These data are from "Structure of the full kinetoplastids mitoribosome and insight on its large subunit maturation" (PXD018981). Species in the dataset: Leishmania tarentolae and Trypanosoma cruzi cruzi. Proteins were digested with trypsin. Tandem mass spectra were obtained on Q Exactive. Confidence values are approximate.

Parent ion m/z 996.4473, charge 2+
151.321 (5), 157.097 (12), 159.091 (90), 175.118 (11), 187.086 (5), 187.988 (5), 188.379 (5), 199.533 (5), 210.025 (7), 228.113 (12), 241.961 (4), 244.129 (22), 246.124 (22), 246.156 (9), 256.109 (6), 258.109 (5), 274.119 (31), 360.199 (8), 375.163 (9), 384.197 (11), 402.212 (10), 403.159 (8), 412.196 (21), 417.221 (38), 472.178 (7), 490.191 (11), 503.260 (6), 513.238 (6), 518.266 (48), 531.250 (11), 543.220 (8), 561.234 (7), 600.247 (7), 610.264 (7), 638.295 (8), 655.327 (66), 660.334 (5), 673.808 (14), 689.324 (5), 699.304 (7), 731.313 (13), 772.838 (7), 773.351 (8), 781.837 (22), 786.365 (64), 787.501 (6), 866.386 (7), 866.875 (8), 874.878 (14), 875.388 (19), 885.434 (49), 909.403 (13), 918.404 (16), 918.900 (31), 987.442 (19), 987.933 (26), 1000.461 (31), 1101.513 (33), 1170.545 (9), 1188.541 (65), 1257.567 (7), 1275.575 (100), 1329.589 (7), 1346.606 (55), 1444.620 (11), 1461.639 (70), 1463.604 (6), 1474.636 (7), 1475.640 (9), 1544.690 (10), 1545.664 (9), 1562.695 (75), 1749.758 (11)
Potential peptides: {"GVSWTDASSTDVMHTGNAR": "99%"}
PTMs: none
Precursor mass error: -0.1 ppm
Share of listed intensity explained: 89%
Cleavages seen: 17 of 18
Measured neutral mass: 1990.880 Da
Order taken from the database: G1-V2
Ions assigned: 1275.58 [y12] | 159.09 [imm(W)] | 1562.70 [y15] | 1461.64 [y14] | 655.33 [y6] | 1188.54 [y11] | 786.37 [y7] | 1346.61 [y13] | 885.43 [y8] | 518.27 [y5] | 417.22 [y4] | 1101.51 [y10] | 274.12 [SW internal] | 918.90 [y17++ 13C] | 1000.46 [y9] | 987.93 [precursor-NH3++] | 246.12 [SW-CO internal] | 244.13 [b3] | 781.84 [y15++] | 412.20 [b4-H2O] | 875.39 [y16++ 13C] | 987.44 [precursor-H2O++] | 918.40 [y17++] | 874.88 [y16++] | 673.81 [y13++] | 909.40 [b18++] | 731.31 [y14++] | 157.10 [b2] | 531.25 [b5] | 490.19 [SWTD internal] | 175.12 [y1] | 1444.62 [y14-NH3] | 1544.69 [y15-H2O] | 1170.55 [y11-H2O] | 1545.66 [y15-NH3] | 1475.64 [b14 13C] | 375.16 [SWT internal] | 246.16 [y2] | 638.30 [y12++] | 403.16 [WTD internal] | 360.20 [y3] | 866.39 [y16-NH3++] | 1257.57 [y12-H2O] | 699.30 [b7-H2O] | 772.84 [y15-H2O++] | 1474.64 [b14] | 1329.59 [y13-NH3] | 256.11 [SW-H2O internal] | 503.26 [a5] | 513.24 [b5-H2O]